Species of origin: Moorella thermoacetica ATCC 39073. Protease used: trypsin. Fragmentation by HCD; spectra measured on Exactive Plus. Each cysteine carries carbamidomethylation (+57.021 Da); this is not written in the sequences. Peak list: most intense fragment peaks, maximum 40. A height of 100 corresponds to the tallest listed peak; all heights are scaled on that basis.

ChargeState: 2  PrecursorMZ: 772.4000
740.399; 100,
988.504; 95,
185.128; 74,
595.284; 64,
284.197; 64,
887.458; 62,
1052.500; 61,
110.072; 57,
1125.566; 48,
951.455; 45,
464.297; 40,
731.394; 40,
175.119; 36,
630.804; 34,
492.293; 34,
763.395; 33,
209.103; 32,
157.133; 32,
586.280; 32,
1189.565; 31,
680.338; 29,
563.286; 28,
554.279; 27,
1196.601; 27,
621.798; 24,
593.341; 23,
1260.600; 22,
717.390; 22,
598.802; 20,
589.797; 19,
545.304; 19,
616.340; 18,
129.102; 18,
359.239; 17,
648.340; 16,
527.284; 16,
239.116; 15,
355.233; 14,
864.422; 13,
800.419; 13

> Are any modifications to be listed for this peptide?
Yes. Modification list: oxidation on M8.

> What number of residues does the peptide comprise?
15 residues long.

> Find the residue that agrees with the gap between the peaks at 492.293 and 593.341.
Taking the difference yields 101.048, in agreement with threonine (T), residue mass 101.048.

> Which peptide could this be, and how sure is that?
ALVAHTSM(+15.99)TAGEIAR
Estimated probability: 99%

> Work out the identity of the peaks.
- y1, 175.119
- y3, 359.239
- y5, 545.304
- y6, 616.340
- y7, 717.390
- y8, 864.422
- y9, 951.455
- y10, 1052.500
- y11, 1189.565
- y11++, 595.284
- y12, 1260.600
- y12++, 630.804
- y13++, 680.338
- b2, 185.128
- b3, 284.197
- b4, 355.233
- b5, 492.293
- b6, 593.341
- y9-CH4SO, 887.458
- y10-CH4SO, 988.504
- y11-CH4SO, 1125.566
- y11-CH4SO++, 563.286
- y11-H2O++, 586.280
- y12-CH4SO, 1196.601
- y12-CH4SO++, 598.802
- y12-H2O++, 621.798
- y13-CH4SO++, 648.340
- a2, 157.133
- a5, 464.297
- precursor-CH4SO++, 740.399
- precursor-H2O++, 763.395
- int(AH), 209.103
- int(HT), 239.116
- imm H, 110.072

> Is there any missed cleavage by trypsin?
No missed sites.

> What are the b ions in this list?
b2, b3, b4, b5 and b6.

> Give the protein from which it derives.
ATP-dependent protease subunit HslV (hslV, Q2RJP6), residues 138 to 152.